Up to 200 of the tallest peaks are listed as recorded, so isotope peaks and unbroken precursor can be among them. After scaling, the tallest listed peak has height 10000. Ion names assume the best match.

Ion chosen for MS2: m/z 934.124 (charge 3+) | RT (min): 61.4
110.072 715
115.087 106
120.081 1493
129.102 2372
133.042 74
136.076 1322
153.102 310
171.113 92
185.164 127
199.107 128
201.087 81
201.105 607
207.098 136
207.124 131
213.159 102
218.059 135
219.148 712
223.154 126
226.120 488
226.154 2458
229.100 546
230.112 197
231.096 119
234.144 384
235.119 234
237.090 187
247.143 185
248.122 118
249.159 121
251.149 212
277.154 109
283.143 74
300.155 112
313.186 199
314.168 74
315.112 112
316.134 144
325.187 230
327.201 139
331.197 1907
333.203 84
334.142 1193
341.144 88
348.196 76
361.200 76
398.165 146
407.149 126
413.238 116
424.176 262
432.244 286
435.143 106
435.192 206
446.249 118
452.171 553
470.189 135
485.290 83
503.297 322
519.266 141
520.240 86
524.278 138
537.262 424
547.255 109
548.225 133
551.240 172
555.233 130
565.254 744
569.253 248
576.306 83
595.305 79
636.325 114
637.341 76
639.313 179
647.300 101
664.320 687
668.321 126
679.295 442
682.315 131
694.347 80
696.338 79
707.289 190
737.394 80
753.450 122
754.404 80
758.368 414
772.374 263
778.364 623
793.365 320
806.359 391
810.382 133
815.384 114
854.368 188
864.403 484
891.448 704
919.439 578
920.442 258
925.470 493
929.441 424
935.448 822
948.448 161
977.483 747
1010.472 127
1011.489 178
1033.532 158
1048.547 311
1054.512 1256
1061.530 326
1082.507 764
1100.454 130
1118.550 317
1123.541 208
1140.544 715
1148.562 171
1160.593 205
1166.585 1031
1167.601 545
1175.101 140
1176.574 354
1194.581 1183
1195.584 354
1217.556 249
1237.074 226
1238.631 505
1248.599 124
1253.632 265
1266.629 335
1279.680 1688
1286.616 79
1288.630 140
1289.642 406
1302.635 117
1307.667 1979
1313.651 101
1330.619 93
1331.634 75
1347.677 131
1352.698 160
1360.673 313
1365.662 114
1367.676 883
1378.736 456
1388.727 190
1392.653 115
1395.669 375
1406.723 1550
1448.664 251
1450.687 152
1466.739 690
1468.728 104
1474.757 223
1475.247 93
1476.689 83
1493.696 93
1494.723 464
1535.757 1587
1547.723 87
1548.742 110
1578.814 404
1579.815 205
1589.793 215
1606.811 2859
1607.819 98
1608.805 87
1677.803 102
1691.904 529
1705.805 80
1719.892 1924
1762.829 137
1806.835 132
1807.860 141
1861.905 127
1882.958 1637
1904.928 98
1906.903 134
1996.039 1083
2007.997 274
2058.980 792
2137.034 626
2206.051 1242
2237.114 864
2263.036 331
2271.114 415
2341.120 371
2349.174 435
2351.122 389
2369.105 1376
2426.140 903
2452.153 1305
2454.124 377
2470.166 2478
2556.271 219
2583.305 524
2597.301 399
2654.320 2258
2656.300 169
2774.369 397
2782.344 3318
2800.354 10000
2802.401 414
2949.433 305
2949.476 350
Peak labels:
- 234.144: y2+
- 331.197: y3+
- 432.244: y4+
- 595.305: y5+
- 1288.630: y11+
- 1448.664: y12+
- 1547.723: y13+
- 2007.997: y17+
- 2137.034: y18+
- 1118.550: y19++
- 2349.174: y20+
- 1175.101: y20++
- 2583.305: y22+
- 218.059: b2+
- 315.112: b3+
- 452.171: b4+
- 565.254: b5+
- 664.320: b6+
- 793.365: b7+
- 864.403: b8+
- 977.483: b9+
- 1140.544: b10+
- 1253.632: b11+
- 1352.698: b12+
- 2058.980: b18+
- 2206.051: b19+
- 2369.105: b20+
- 2470.166: b21+
- 313.186: y3-H2O+
- 314.168: y3-NH3+
- 929.441: y8-NH3+
- 1806.835: y15-NH3+
- 1166.585: y20-NH3++
- 1494.723: b13-H2O+
- 919.439: b16-NH3++
- 2351.122: b20-H2O+
- 2452.153: b21-H2O+
- 133.042: a1+
- 424.176: a4+
- 537.262: a5+
- 636.325: a6+
- 2341.120: a20+
- 2800.354: precursor+
- 300.155: int(VEA)
- 327.201: int(TPK)
- 361.200: int(RGF)
- 413.238: int(LVEA)
- 110.072: immonium H
- 120.081: immonium F
- 136.076: immonium Y
Match: C[+57.0215]GPHLVEALYLVC[+57.0215]GERGFFYTPKS
Probability correct: 99%
Mods: carbamidomethylation on C1 and carbamidomethylation on C13 | Chemical formula: C128H190N32O35S2 | Matched intensity: 37% | Taxon: Mus musculus

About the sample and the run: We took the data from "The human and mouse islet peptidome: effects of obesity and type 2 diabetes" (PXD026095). Species listed for the study: Homo sapiens and Mus musculus. The experiment did not involve protease digestion of the sample. Spectrometer: Q Exactive.